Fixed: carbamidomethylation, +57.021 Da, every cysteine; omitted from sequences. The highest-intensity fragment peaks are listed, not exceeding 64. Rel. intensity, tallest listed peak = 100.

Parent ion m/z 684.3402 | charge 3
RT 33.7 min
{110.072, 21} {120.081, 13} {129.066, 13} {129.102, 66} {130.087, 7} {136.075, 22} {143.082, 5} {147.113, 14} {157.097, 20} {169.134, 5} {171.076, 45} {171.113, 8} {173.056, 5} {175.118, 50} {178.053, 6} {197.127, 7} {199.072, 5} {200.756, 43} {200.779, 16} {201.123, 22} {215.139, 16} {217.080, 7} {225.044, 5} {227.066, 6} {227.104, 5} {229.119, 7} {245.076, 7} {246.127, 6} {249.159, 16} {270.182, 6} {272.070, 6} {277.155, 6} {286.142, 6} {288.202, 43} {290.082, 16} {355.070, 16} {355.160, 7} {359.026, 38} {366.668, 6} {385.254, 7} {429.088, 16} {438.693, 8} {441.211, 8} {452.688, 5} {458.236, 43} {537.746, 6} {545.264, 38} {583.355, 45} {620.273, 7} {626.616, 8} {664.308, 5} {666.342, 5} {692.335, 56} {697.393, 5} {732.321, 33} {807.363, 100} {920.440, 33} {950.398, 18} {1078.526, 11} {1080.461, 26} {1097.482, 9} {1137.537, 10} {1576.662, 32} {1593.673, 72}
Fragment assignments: [(175.118, "y1"), (288.202, "y2"), (385.254, "y3"), (583.355, "y5"), (697.393, "y6"), (245.076, "b2"), (227.066, "b2-18"), (217.080, "a2"), (110.072, "imm H")]
Possible peptides:
1. EDVDLIHNESTTNPTPIR: highly likely, 90%
Intensity explained: 16%
Cleavages seen: 6 of 17
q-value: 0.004
Source protein: Uncharacterized protein LOC410829 isoform X1 (LOC410829, A0A7M7MWZ2)
Position in protein: 3229-3246
Neutral mass: 2049.999 Da
Stretches of unproven order: E1-D2, V3-T12, P14-T15
Likely also present: GVECIDFSPGER (2+, m/z 683.31): b2 157.097, y4 458.236, y5 545.264, y6 692.335, y7 807.363, y8 920.440

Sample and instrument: Material from Apis mellifera was analysed. Proteolysis: trypsin. Acquisition was done on Q Exactive.